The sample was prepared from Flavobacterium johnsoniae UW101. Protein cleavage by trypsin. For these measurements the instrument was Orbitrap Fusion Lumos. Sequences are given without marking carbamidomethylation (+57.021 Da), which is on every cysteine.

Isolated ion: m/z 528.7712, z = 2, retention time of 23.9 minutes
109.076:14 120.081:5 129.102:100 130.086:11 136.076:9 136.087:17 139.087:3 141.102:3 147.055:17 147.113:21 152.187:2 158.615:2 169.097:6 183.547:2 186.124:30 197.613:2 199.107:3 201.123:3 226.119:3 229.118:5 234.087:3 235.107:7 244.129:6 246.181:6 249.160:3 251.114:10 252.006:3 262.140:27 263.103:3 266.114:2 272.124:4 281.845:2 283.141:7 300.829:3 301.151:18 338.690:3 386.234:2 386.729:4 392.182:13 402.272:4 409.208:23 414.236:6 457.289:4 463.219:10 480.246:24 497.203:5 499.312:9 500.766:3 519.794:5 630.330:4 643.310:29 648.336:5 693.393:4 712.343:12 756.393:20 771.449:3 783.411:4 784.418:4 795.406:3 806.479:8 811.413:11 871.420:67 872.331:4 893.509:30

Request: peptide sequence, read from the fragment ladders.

The precursor appears at m/z 528.7712 with charge 2+; its neutral mass is 1055.528 Da.

The y-ion series, read from the C-terminus, with a start of 19.018 (water plus a proton):
y1 147.113: +128.095 = K
y2 262.140: +115.027 = D
y3 409.208: +147.068 = F
y4 480.246: +71.038 = A
y5 643.310: +163.064 = Y
y6 756.393: +113.083 = L/I
y7 871.420: +115.027 = D
Step from the final y ion to the whole peptide (MH+): 185.12 = a gap that fits G + K (order open)

Start at 1.007 (a proton) and follow the b series from the N-terminus:
b2 186.124: +185.117 = a gap that fits G + K (order open)
b3 301.151: +115.027 = D
b4 414.236: +113.085 = L/I
b6 648.336: +234.100 = a gap that fits A + Y, or F + S, or H + P (order open)
b7 795.406: +147.070 = F
Whole peptide (MH+, less water) minus the last b ion: 243.12 = a gap that fits D + K, or G + W, or R + S (order open)

What the steps support is {185.117}DLYAFDK; they leave the rest open. Read L as L or I.

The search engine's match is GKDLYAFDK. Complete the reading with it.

GK weighs 185.116, for the gap of 185.117.
Calculated mass 1055.529 Da; observed 1055.528 Da.

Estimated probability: 0.99
Peak assignments:
| m/z | ion |
|---|---|
| 147.11 | y(1) |
| 262.14 | y(2) |
| 409.21 | y(3) |
| 480.25 | y(4) |
| 643.31 | y(5) |
| 756.39 | y(6) |
| 871.42 | y(7) |
| 186.12 | b(2) |
| 301.15 | b(3) |
| 414.24 | b(4) |
| 648.34 | b(6) |
| 795.41 | b(7) |
| 129.10 | y(1)-H2O |
| 130.09 | y(1)-NH3 |
| 244.13 | y(2)-H2O |
| 392.18 | y(3)-NH3 |
| 463.22 | y(4)-NH3 |
| 169.10 | b(2)-NH3 |
| 283.14 | b(3)-H2O |
| 199.11 | b(4)-NH3^2 |
| 630.33 | b(6)-H2O |
| 201.12 | int(DL-CO) |
| 229.12 | int(DL) |
| 235.11 | int(YA) |
| 263.10 | int(FD) |
| 497.20 | int(YAFD) |
| 120.08 | Imm-F |
| 136.08 | Imm-Y |